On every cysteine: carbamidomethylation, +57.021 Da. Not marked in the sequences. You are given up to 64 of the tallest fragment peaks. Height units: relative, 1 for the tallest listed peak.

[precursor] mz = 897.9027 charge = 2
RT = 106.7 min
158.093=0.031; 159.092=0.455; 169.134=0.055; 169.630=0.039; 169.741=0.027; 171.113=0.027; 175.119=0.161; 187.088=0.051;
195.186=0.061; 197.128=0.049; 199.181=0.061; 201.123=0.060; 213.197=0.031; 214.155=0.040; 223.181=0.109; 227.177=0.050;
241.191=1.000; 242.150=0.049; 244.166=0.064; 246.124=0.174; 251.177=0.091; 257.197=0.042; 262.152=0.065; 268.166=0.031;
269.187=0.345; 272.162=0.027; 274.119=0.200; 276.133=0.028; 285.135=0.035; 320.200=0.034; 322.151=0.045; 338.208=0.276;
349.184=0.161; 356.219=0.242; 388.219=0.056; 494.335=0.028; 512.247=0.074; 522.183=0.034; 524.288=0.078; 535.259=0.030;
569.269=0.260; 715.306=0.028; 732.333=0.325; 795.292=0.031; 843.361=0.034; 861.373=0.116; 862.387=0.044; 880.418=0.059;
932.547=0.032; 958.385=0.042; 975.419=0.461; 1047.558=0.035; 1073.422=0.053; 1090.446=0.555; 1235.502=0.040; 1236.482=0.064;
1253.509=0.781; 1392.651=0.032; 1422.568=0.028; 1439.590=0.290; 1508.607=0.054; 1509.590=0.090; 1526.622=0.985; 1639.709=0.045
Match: [Acetyl]-LISWYDNEYGYSSR (0.80)
Measured neutral mass: 1793.791 Da
Assigned peaks: 175.119 y1; 262.152 y2; 349.184 y3; 512.247 y4; 569.269 y5; 732.333 y6; 861.373 y7; 975.419 y8; 1090.446 y9; 1253.509 y10; 1439.590 y11; 1526.622 y12; 1639.709 y13; 269.187 b2; 356.219 b3; 158.093 y1-NH3; 715.306 y6-NH3; 843.361 y7-H2O; 958.385 y8-NH3; 1073.422 y9-NH3; 1235.502 y10-H2O; 1236.482 y10-NH3; 1422.568 y11-NH3; 1508.607 y12-H2O; 1509.590 y12-NH3; 251.177 b2-H2O; 338.208 b3-H2O; 524.288 b4-H2O; 241.191 a2; 201.123 int(IS); 246.124 int(SW-CO); 274.119 int(SW); 522.183 int(YDNE); 159.092 Imm-W

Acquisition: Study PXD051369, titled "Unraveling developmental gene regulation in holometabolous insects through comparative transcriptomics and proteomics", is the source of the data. Source species: Bombyx mori. Sample details: material: whole animal; time: egg, freshly laid (white); stage: egg. Digestion was done with trypsin. Recorded with HCD fragmentation (instrument: Orbitrap Exploris 480).